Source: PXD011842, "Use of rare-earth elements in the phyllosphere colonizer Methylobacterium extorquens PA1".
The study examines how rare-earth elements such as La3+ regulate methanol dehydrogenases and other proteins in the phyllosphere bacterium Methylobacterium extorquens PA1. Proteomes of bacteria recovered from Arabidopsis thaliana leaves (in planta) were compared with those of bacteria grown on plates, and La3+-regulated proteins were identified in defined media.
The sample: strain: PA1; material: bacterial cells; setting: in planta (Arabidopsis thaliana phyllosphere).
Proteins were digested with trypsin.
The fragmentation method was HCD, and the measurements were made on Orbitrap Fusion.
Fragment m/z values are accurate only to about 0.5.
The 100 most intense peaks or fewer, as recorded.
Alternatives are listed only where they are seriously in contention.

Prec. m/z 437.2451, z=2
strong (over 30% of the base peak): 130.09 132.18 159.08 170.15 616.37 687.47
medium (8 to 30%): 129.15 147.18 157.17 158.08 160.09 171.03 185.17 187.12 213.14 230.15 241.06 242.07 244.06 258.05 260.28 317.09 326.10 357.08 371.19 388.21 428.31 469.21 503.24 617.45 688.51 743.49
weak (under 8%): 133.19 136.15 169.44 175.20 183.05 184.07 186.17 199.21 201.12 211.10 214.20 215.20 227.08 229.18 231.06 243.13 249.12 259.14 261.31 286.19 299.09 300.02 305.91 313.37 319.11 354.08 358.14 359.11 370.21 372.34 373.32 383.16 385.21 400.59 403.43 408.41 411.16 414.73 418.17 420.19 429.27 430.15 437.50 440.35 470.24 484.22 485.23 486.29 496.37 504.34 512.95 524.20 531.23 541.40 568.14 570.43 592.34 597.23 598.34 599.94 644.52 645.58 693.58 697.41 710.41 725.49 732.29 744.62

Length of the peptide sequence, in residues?
Residues: 7.

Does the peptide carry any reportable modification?
None to report.

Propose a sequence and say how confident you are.
WAIDQLK
Estimated confidence: very strong
Next best: -

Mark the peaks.
129.15: y1-H2O+, 130.09: y1-NH3+, 147.18: y1+, 230.15: a2+, 258.05: b2+, 260.28: y2+, 371.19: b3+, 372.34: b3+ isotope, 388.21: y3+, 428.31: prec-H2O++, 485.23: y4-H2O+, 503.24: y4+, 504.34: y4+ isotope, 597.23: b5-NH3+, 598.34: y5-H2O+, 616.37: y5+, 617.45: y5+ isotope, 687.47: y6+, 688.51: y6+ isotope

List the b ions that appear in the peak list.
b2 and b3.